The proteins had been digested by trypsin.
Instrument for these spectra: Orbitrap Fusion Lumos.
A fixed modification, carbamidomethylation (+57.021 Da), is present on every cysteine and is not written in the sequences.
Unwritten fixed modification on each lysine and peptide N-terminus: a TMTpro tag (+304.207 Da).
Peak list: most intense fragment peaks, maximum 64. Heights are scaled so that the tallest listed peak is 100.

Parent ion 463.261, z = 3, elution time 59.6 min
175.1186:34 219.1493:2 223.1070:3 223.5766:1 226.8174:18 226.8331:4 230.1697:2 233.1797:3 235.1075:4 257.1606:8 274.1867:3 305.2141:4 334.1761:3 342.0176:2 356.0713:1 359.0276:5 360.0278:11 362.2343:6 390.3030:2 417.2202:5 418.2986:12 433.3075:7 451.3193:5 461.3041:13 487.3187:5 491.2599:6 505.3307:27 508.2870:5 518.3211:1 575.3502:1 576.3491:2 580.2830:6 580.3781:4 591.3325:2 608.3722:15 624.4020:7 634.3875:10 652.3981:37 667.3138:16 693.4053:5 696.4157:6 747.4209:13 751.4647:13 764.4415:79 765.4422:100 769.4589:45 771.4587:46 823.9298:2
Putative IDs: {"GVFISYQNR": "99%"}
PTMs: only the fixed ones | Chemical formula: C57[13C]7H99N15[15N]2O17 | Share of listed intensity explained: 18% | Bonds covered: 7 of 8 | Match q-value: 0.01 | Order not shown by the fragments: Q7-N8
Annotation:
  175.12 y1
  667.31 y5
  608.37 b3
  461.30 b2
  433.31 a2
  362.23 b1
  580.28 y4
  417.22 y3
  580.38 a3
  305.21 tag ion